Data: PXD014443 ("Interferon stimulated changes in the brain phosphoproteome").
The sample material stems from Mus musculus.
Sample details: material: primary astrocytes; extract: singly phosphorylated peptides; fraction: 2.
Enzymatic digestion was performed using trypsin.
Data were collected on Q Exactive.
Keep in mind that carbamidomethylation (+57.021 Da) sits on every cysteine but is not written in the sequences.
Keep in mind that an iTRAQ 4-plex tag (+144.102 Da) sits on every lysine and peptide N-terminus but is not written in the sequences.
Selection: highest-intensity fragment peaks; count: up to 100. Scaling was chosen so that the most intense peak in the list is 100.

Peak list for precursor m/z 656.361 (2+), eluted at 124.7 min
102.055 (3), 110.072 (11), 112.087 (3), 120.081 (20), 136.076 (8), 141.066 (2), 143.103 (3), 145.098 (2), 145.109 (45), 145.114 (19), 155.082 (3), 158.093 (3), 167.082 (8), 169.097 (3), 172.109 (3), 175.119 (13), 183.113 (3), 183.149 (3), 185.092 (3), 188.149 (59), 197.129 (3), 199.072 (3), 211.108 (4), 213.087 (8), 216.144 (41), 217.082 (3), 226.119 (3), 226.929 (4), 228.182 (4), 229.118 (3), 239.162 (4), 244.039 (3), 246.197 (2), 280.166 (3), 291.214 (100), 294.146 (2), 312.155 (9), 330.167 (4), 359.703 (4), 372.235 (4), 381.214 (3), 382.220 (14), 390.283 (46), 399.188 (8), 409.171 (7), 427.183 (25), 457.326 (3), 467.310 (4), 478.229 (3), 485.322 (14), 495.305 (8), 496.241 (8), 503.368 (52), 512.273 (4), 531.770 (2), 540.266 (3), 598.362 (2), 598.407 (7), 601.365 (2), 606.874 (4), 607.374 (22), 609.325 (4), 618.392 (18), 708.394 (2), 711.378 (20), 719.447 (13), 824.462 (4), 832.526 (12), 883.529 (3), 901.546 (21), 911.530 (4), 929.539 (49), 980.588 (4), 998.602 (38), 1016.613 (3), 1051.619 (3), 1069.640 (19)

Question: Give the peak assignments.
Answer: 291.214 y1; 390.283 y2; 503.368 y3; 618.392 y4; 719.447 y5; 832.526 y6; 216.144 b1; 601.365 y4-NH3; 901.546 y7-H3PO4; 998.602 y8-H3PO4; 382.220 b3-H3PO4; 495.305 b4-H3PO4; 711.378 b6-H3PO4; 824.462 b7-H3PO4; 188.149 a1; 607.374 prec-H3PO4^2+; 199.072 internal-TD-H2O; 217.082 internal-TD; 229.118 internal-DL; 312.155 internal-LTD-H2O; 330.167 internal-LTD; 145.109 tag ion

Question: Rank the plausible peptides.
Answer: APS[Phospho]LTDLVK
Probability: 99%

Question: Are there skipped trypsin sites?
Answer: None.

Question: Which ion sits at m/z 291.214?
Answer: The annotation at m/z 291.214 is y1, which stands for the last residue (K), charge 1+.